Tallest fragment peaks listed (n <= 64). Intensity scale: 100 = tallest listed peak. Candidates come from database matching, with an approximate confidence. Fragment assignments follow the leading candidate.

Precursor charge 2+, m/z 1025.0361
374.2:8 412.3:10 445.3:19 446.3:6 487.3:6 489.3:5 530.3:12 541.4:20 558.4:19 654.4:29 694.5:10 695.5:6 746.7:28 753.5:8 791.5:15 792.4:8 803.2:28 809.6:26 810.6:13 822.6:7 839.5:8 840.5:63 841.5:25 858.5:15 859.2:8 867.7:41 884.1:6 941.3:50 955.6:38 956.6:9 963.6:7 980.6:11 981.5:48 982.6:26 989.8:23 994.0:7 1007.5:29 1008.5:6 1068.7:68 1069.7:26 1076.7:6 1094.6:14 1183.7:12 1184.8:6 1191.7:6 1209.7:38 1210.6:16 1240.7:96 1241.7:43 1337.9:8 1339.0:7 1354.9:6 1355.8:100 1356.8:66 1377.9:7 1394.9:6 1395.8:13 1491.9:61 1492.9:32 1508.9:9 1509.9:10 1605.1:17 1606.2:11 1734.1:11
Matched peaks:
412.3,y3 +QVR(+10.01)
541.4,y4 +E
654.4,y5 +I
753.5,y6 +V
840.5,y7 +S
955.6,y8 +D
1068.7,y9 +L
1183.7,y10 +D
1240.7,y11 +G
1355.8,y12 +D
1491.9,y13 +K(+8.01)
746.7,y13++
803.2,y14++ +I
1734.1,y15 +E
867.7,y15++
941.3,y16++ +F
989.8,y17++ +P
445.3,b4
558.4,b5 +I
694.5,b6 +K(+8.01)
809.6,b7 +D
981.5,b9 +GD
1094.6,b10 +L
1209.7,b11 +D
1395.8,b13 +SV
1508.9,b14 +I
822.6,y7-H2O
858.5,y15-H2O++
980.6,y17-H2O++
791.5,b7-H2O
963.6,b9-H2O
1076.7,b10-H2O
1191.7,b11-H2O
1377.9,b13-H2O
530.3,a5
446.3,b4 13C
695.5,b6 13C
810.6,b7 13C
841.5,y7 13C
956.6,y8 13C
982.6,b9 13C
1069.7,y9 13C
1184.8,y10 13C
1210.6,b11 13C
1241.7,y11 13C
1356.8,y12 13C
1492.9,y13 13C
1509.9,b14 13C
Peptide: APFEIK(+8.01)DGDLDSVIEQVR(+10.01) 99%
PTMs: a heavy SILAC label on K6 and a heavy SILAC label on R18; Formula: C77[13C]12H143N17[15N]6O31; Calculated monoisotopic mass: 2048.0545 Da; Error: +1.5 ppm; Bonds covered: 15 of 17; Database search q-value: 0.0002; From protein: Putative phosphoesterase NWMN_0885 (NWMN_0885, A6QFM5); Species: Staphylococcus aureus; Order not shown by the fragments: Q16-R18

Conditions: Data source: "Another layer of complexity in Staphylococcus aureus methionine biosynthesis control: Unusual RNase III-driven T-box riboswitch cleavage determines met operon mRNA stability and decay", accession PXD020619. The sample derives from Staphylococcus aureus subsp. aureus str. Newman. Proteolysis was carried out with trypsin. MS/MS fragmentation: CID. Fragment m/z values are accurate only to about 0.5.